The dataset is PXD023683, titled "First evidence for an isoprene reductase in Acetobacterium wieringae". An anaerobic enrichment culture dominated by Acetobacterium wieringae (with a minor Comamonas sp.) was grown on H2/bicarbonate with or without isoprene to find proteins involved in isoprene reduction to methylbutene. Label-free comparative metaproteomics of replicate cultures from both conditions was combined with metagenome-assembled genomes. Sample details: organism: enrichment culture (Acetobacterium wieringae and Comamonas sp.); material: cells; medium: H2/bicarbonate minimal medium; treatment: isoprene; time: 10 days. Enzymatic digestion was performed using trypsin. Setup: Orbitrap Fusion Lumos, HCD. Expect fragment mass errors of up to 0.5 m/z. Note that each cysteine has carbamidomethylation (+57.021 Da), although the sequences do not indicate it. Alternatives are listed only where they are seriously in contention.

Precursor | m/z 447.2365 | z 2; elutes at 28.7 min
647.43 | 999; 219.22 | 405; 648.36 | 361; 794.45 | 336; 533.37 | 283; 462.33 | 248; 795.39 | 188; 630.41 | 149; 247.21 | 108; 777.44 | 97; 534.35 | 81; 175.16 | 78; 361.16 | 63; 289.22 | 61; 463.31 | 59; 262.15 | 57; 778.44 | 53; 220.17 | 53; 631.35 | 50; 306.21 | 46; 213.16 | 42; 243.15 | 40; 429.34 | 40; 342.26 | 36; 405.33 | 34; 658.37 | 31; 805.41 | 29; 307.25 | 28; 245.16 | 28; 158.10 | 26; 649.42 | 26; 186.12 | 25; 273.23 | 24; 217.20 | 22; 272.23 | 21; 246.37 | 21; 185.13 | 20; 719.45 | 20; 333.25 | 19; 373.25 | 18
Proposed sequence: VFNAGVMR (prob. 99%)
Molecular formula: C39H64N12O10S; Error: -0.5 ppm; Intensity explained: 87%; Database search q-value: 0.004; Precursor neutral mass: 892.458 Da
Labelled peaks: y1-NH3 158.10, y1 175.16, a2 219.22, b2 247.21, y2-NH3 289.22, y2 306.21, a3 333.25, b3 361.16, y3 405.33, y4 462.33, y4 M+1 463.31, y5 533.37, y5 M+1 534.35, y6-NH3 630.41, y6-NH3 M+1 631.35, y6 647.43, y6 M+1 648.36, b7 719.45, y7-NH3 777.44, y7-NH3 M+1 778.44, y7 794.45, y7 M+1 795.39